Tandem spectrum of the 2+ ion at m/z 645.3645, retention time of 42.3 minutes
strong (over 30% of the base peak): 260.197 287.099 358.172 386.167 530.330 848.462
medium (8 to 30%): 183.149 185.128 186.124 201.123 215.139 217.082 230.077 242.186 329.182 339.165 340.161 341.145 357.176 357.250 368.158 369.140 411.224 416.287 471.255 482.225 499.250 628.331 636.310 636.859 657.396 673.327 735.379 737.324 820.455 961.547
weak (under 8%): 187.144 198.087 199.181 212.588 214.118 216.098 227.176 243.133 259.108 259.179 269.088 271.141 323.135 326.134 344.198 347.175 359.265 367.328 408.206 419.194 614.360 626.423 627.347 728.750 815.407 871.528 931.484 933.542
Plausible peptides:
  NTLLIVPGYGSR [highly likely, 90%]
Modifications: none
Error: +0.4 ppm
Bond coverage: 5 of 11
From protein: Iron-sulfur cluster-binding protein (CT0322, Q8KFK4)
Stretches of unproven order: N1-T2, P7-R12
Annotation: y6 = 636.310, y7 = 735.379, y8 = 848.462, y9 = 961.547, b2 = 216.098, b3 = 329.182, b2-18 = 198.087

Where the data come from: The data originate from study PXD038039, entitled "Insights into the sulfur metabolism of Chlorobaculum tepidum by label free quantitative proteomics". Species sampled: Chlorobaculum tepidum TLS. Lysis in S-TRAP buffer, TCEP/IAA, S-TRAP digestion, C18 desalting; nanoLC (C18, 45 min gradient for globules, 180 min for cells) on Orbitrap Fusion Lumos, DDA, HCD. Proteolysis: trypsin. The method of fragmentation was HCD.